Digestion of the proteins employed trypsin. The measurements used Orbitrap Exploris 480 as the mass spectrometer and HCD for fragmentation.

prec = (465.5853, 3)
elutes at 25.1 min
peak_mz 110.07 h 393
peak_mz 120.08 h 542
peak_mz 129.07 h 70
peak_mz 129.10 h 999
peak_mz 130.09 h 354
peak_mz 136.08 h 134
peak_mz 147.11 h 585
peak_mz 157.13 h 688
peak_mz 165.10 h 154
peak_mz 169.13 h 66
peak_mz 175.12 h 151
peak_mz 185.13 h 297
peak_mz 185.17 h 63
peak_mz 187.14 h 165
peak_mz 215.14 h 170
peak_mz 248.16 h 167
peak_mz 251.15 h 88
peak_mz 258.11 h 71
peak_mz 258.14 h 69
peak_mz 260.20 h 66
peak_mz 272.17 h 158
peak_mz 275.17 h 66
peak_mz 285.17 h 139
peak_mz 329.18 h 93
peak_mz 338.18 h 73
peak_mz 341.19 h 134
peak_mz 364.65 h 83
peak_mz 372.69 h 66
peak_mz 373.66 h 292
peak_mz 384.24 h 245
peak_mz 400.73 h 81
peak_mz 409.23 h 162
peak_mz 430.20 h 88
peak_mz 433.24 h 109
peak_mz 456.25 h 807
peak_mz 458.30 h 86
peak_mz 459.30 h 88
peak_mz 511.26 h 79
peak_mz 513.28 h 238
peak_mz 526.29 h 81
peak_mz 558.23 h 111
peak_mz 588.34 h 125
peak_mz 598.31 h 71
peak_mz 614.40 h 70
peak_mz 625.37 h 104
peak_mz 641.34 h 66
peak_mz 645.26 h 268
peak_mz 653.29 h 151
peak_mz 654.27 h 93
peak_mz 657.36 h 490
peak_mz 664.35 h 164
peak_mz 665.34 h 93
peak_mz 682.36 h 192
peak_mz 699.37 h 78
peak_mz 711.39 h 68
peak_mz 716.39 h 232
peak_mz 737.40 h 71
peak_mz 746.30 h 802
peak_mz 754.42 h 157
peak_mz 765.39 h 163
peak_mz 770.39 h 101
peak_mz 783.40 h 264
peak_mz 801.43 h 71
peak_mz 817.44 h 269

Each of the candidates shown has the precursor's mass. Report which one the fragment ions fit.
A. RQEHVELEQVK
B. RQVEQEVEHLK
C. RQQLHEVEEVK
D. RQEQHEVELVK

The answer is B.

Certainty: 0.99
Marked peaks: 129.10 y1-H2O | 147.11 y1 | 110.07 imm H | 130.09 y1-NH3 | 384.24 b3 | 513.28 b4 | 754.42 y6 | 285.17 b2 | 625.37 y5 | 770.39 b6 | 526.29 y4 | 260.20 y2 | 641.34 b5